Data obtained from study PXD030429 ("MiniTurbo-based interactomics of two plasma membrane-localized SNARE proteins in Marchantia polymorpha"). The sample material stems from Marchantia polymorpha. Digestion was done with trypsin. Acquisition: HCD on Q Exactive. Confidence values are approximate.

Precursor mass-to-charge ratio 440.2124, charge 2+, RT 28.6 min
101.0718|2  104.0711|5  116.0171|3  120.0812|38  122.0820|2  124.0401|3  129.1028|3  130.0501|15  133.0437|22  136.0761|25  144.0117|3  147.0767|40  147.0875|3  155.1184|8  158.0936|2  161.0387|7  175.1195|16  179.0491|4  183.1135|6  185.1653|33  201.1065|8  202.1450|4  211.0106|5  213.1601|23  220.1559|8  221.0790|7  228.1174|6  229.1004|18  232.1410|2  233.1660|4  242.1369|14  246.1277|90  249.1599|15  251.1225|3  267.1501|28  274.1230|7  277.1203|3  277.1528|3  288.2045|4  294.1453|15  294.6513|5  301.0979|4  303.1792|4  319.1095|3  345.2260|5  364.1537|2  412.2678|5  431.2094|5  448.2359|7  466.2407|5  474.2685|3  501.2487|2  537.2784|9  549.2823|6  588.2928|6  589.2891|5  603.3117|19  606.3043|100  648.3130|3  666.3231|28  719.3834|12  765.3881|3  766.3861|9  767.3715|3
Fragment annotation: 175.1195 y1 +R | 288.2045 y2 +I | 448.2359 y3 +C(cam) | 549.2823 y4 +T | 606.3043 y5 +G | 719.3834 y6 +L | 274.1230 b2 +C(cam)L | 158.0936 y1-NH3 | 588.2928 y5-H2O | 294.6513 y5-H2O^2+ | 133.0437 a1 | 246.1277 a2 | 431.2094 prec-H2O^2+ | 301.0979 int(GTC(cam)-H2O) | 319.1095 int(GTC(cam))
Top hit: C(cam)LGTC(cam)IR
Reliability: near certain, 99%
Modified residues: carbamidomethylation on C1 and carbamidomethylation on C5
Chemical formula: C34H62N12O11S2
Monoisotopic mass: 878.4102 Da
Error: +0.0 ppm
Intensity explained: 38%
Bonds covered: 6 of 6
Protein match: Uncharacterized protein (AXG93_3233s1040, A0A176WDM8)
Location: 155-161